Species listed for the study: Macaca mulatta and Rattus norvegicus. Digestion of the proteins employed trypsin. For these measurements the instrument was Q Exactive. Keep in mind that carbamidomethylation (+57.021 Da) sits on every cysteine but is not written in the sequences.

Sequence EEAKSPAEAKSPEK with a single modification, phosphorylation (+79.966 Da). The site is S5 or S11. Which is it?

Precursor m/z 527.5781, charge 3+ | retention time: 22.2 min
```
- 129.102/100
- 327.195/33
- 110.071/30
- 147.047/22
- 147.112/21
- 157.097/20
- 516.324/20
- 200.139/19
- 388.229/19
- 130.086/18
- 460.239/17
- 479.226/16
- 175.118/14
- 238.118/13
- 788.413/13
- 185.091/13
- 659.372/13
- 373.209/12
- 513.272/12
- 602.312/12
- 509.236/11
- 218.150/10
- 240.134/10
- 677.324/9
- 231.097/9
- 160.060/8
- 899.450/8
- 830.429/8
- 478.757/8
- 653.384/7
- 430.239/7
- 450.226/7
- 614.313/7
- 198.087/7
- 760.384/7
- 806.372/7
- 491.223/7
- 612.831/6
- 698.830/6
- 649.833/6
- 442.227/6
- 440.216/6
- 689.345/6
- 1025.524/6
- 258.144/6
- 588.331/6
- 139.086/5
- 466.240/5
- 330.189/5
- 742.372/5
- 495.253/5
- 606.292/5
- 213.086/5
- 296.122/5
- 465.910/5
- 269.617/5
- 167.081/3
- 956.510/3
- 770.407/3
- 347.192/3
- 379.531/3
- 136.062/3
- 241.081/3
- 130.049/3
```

The assignment to S5 agrees with y4 at 460.239, y6 at 659.372 and y7 at 788.413, while the assignment to S11 does not. It is on S5, making the peptide EEAKS(+79.97)PAEAKSPEK.

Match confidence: high
Labelled peaks: 129.102 y1-H2O, 147.112 y1, 130.086 y1-NH3, 460.239 y4, 788.413 y7, 659.372 y6, 373.209 y3, 513.272 y10-H3PO4²⁺, 231.097 a2, 478.757 y9²⁺, 612.831 y12-H3PO4²⁺, 442.227 y4-H2O, 440.216 b4-H2O, 1025.524 y10-H3PO4, 258.144 y2-H2O, 588.331 y5, 330.189 y6²⁺, 956.510 y9, 770.407 y7-H2O, 241.081 b2-H2O